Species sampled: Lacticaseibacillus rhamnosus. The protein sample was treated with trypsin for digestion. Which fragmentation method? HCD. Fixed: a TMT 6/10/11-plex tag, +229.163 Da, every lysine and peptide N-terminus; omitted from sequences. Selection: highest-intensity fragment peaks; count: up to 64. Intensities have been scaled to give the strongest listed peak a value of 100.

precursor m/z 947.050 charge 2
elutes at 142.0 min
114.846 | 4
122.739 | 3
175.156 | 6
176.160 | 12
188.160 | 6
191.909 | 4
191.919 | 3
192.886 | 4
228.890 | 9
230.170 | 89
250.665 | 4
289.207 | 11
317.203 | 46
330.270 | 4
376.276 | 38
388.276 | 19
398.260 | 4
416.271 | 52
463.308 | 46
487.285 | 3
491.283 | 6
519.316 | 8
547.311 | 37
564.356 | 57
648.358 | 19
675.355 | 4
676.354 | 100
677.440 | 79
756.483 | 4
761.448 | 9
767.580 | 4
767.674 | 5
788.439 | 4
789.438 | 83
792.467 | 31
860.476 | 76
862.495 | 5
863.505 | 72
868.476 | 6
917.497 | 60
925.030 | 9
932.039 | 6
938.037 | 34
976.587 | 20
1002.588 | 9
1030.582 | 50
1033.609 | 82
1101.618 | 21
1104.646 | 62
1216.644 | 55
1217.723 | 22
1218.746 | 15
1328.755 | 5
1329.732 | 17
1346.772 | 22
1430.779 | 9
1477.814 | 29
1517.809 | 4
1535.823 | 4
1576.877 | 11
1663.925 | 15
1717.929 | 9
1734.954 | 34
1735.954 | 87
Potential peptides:
#1 SVMELAGIADITSK (90%)
Modified residues: only the fixed ones
Calculated mass: 1892.0694 Da
Backbone bonds with an ion: 13 of 13
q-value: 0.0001
Protein match: Small ribosomal subunit protein uS5 (rpsE, A0A2A5L336)
Position in protein: 114-127
Species: Lacticaseibacillus rhamnosus
Observed mass: 1892.085 Da
Order taken from the database: none
Assigned peaks: 676.354 b4, 230.170 intact tag, 789.438 b5, 1033.609 y8, 677.440 y4, 860.476 b6, 863.505 y6, 1104.646 y9, 917.497 b7, 564.356 y3, 1216.644 b10, 416.271 b2, 1030.582 b8, 463.308 y2, 317.203 b1, 376.276 y1, 547.311 b3, 938.037 precursor-H2O(2+), 792.467 y5, 1477.814 y12, 1217.723 y10, 1346.772 y11, 1101.618 b9, 976.587 y7, 388.276 a2, 648.358 a4, 1329.732 b11, 1576.877 y13, 289.207 a1, 1430.779 b12, 1002.588 a8, 761.448 a5, 519.316 a3, 1328.755 y11-H2O, 398.260 b2-H2O, 1517.809 b13